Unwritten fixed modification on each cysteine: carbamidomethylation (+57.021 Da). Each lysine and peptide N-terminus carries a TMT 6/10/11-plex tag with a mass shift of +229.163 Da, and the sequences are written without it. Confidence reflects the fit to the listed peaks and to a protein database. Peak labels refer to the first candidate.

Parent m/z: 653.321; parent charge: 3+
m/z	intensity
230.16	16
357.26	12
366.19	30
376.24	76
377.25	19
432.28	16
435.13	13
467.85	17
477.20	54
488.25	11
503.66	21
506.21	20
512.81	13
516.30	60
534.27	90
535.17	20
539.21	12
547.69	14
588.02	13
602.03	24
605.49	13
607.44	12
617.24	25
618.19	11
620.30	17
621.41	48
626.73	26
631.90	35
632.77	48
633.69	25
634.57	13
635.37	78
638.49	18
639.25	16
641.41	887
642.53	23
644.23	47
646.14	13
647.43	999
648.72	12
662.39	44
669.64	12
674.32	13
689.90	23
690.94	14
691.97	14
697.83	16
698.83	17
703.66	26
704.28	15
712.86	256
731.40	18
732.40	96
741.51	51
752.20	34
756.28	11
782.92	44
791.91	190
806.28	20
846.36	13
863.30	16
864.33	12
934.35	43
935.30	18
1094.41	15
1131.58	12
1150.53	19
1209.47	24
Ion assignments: 376.24 is y1 +K, 477.20 is y2 +T, 534.27 is y3 +G, 635.37 is y4 +T, 806.28 is b4, 934.35 is b6 +GA, 1209.47 is b8 +CD, 662.39 is b10 2+ +GG, 712.86 is b11 2+ +T, 741.51 is b12 2+ +G, 791.91 is b13 2+ +T, 516.30 is y3-H2O, 617.24 is y4-H2O, 503.66 is y8-H2O 2+, 703.66 is b11-H2O 2+, 732.40 is b12-H2O 2+ or y6-NH3, 647.43 is prec-H2O 3+, 535.17 is y3 isotope, 618.19 is y4-H2O isotope, 935.30 is b6 isotope
Match: FENWGACDGGTGTK
Certainty: 99%
Close rivals: none
Elemental formula: C79[13C]8H130N20[15N]2O27S
Intensity explained: 55%
Taxon: Homo sapiens
Neutral mass: 1956.941 Da

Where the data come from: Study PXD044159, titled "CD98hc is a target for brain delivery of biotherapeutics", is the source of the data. Source organism: Homo sapiens. Digestion enzyme: trypsin. For these measurements the instrument was Orbitrap Fusion and fragmentation was done by CID. The fragment scans are low resolution (about ±0.5 m/z).